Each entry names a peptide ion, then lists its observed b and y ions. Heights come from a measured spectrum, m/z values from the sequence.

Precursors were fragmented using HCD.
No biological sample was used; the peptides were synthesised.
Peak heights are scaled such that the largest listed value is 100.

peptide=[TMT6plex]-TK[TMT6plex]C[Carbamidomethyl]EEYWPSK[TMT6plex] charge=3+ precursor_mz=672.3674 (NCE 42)
280.68 7% [y3++]
331.22 5% [b1]
344.74 4% [b2++]
376.28 42% [y1]
424.76 5% [b3++]
463.31 37% [y2]
489.28 31% [b4++]
553.80 66% [b5++]
560.36 100% [y3]
635.33 18% [b6++]
688.48 3% [b2]
728.37 2% [b7++]
746.44 10% [y4]
820.41 2% [b9++]
848.51 1% [b3]
909.50 3% [y5]
977.55 5% [b4]
1106.59 10% [b5]
1269.65 4% [b6]

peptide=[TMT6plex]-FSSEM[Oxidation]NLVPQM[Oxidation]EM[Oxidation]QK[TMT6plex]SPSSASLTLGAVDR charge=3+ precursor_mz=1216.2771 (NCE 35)
175.12 53% [y1]
290.15 5% [y2]
377.24 23% [b1]
389.21 5% [y3]
460.25 4% [y4]
464.27 14% [b2]
517.27 16% [y5]
551.30 12% [b3]
630.36 11% [y6]
680.35 30% [b4]
731.40 12% [y7]
827.38 8% [b5]
844.49 7% [y8]
859.49 12% [y15++]
923.52 11% [y16++]
931.52 11% [y9]
941.42 23% [b6]
997.03 6% [y17++]
1002.56 10% [y10]
1054.51 36% [b7]
1089.59 100% [y11]
1153.58 60% [b8]
1176.62 5% [y12]
1187.58 2% [b16++]
1247.63 14% [y21++]
1273.67 51% [y13]
1297.16 1% [y22++]
1360.71 31% [y14]
1717.96 4% [y15]
1846.02 1% [y16]

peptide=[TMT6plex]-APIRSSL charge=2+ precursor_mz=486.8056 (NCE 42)
132.10 18% [y1]
219.13 17% [y2]
301.21 100% [b1]
306.17 1% [y3]
334.23 26% [b4++]
336.71 2% [y6++]
377.74 6% [b5++]
398.26 19% [b2]
421.26 17% [b6++]
462.27 6% [y4]
511.34 39% [b3]
575.35 3% [y5]
672.40 30% [y6]

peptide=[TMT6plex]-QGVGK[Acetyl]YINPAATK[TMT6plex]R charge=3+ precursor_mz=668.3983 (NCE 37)
175.12 52% [y1]
266.69 3% [y2++]
317.22 2% [y3++]
352.73 6% [y4++]
358.23 56% [b1]
371.23 33% [b5++]
415.25 33% [b2]
436.78 67% [y6++]
452.76 9% [b6++]
493.80 30% [y7++]
514.32 35% [b3]
532.38 4% [y2]
550.34 16% [y8++]
566.32 2% [b8++]
571.34 20% [b4]
614.85 2% [b9++]
631.87 12% [y9++]
633.42 8% [y3]
704.46 16% [y4]
716.93 6% [y10++]
741.45 100% [b5]
745.44 25% [y11++]
775.50 10% [y5]
794.97 6% [y12++]
823.48 33% [y13++]
872.55 69% [y6]
904.51 59% [b6]
915.04 16% [b13++]
986.59 37% [y7]
1017.59 14% [b7]
1099.68 14% [y8]
1131.64 21% [b8]
1262.74 11% [y9]
1489.87 7% [y11]

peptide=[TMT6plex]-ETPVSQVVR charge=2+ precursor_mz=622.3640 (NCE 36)
175.12 100% [y1]
274.19 11% [y2]
359.21 80% [b1]
373.26 7% [y3]
392.74 3% [y7++]
443.26 1% [y8++]
460.26 74% [b2]
501.31 7% [y4]
557.31 4% [b3]
588.35 17% [y5]
656.38 71% [b4]
687.41 7% [y6]
743.41 37% [b5]
784.47 94% [y7]
871.47 81% [b6]
885.52 69% [y8]
970.54 42% [b7]
1069.61 24% [b8]

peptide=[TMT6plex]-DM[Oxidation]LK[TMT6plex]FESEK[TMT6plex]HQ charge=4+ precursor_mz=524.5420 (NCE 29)
147.08 54% [y1]
284.14 26% [y2]
321.20 19% [y3++]
345.20 16% [b1]
385.72 2% [y4++]
429.24 25% [y5++]
481.79 21% [b4++]
497.62 3% [y8+++]
535.31 2% [y9+++]
555.33 7% [b5++]
584.32 10% [y10+++]
604.68 100% [b9+++]
619.85 17% [b6++]
650.36 62% [b10+++]
663.36 6% [b7++]
727.88 11% [b8++]

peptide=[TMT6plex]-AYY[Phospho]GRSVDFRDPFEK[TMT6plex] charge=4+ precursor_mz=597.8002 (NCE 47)
301.21 51% [b1]
375.22 8% [y4++]
376.28 100% [y1]
460.72 21% [b5++]
464.27 55% [b2]
504.23 6% [b6++]
505.32 73% [y2]
508.91 6% [b10+++]
547.25 5% [b11+++]
553.77 10% [b7++]
584.32 54% [y7++]
611.28 71% [b8++]
641.84 8% [y8++]
652.39 34% [y3]
684.81 9% [b9++]
707.30 17% [b3]
734.89 9% [y10++]
749.44 62% [y4]
764.32 11% [b4]
864.47 8% [y5]

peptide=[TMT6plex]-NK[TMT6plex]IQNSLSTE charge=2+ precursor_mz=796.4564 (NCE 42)
148.06 13% [y1]
249.11 14% [y2]
336.14 1% [y3]
344.21 18% [b1]
528.83 100% [b5++]
572.35 75% [b6++]
628.89 14% [b7++]
672.41 7% [b8++]
701.47 20% [b2]
814.56 10% [b3]
942.61 8% [b4]
1056.66 11% [b5]
1143.69 6% [b6]
1256.77 1% [b7]

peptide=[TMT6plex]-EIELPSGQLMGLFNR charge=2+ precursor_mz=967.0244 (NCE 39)
175.12 17% [y1]
289.16 3% [y2]
359.21 67% [b1]
436.23 4% [y3]
472.30 29% [b2]
549.31 2% [y4]
601.34 100% [b3]
606.34 7% [y5]
714.42 51% [b4]
737.38 7% [y6]
850.46 5% [y7]
898.51 3% [b6]
955.53 4% [b7]
978.52 2% [y8]
1035.54 5% [y9]
1083.59 10% [b8]
1122.57 4% [y10]
1196.67 3% [b9]
1219.63 66% [y11]
1332.71 21% [y12]
1384.73 2% [b11]
1461.75 15% [y13]
1574.84 11% [y14]